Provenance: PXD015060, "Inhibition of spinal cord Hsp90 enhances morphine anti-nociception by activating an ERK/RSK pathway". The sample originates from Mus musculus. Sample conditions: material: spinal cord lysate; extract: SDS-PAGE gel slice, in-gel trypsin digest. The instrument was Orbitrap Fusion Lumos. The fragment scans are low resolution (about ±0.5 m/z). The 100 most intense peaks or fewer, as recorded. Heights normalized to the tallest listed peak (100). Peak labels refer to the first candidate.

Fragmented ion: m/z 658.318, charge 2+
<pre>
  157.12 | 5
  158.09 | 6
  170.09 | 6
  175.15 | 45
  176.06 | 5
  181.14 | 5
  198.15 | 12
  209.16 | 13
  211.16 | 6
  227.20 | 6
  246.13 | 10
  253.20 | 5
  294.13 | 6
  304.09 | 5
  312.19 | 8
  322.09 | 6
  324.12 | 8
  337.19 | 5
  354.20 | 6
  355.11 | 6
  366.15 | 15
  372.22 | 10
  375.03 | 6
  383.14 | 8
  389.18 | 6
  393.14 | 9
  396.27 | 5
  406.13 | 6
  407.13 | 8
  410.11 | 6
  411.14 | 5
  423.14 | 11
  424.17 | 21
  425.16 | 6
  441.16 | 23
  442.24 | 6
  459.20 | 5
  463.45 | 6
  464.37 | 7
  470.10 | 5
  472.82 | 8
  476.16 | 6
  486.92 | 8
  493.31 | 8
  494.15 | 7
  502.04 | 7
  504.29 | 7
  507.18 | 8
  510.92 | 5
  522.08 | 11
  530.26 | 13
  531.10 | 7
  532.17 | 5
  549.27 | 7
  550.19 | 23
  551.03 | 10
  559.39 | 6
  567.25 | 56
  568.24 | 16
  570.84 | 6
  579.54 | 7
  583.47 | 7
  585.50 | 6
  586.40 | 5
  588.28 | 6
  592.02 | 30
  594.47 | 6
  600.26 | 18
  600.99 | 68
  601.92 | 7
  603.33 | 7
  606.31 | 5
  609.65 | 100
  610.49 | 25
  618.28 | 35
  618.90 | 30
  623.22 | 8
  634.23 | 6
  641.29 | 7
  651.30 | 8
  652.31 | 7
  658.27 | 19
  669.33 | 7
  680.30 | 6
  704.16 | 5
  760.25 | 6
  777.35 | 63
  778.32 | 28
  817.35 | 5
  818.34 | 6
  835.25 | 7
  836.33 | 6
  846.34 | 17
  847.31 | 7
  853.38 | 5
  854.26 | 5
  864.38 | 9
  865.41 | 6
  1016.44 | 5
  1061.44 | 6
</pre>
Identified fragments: 157.12 y1-H2O, 158.09 y1-NH3, 175.15 y1, 324.12 y2-H2O, 407.13 y3-H3PO4, 423.14 b3-H2O, 424.17 b3-NH3, 425.16 b3-NH3 M+1, 441.16 b3, 442.24 b3 M+1, 504.29 y4-H3PO4, 609.65 p-H3PO4 2+, 777.35 y7-H3PO4, 778.32 y7-H3PO4 M+1, 1061.44 y9-H3PO4
Call: RQRSVSPYS(ph)R
Conf.: tentative, 45%
Runners-up: RQRSVS(ph)PYSR - speculative, 35%; RQRS(ph)VSPYSR - speculative, 20%
Same sequence; the site is what is uncertain.
Protein: Cyclin-dependent kinase 12 (Cdk12, Q14AX6)
Location: 297-306
Taxon: Mus musculus
Precursor neutral mass: 1314.621 Da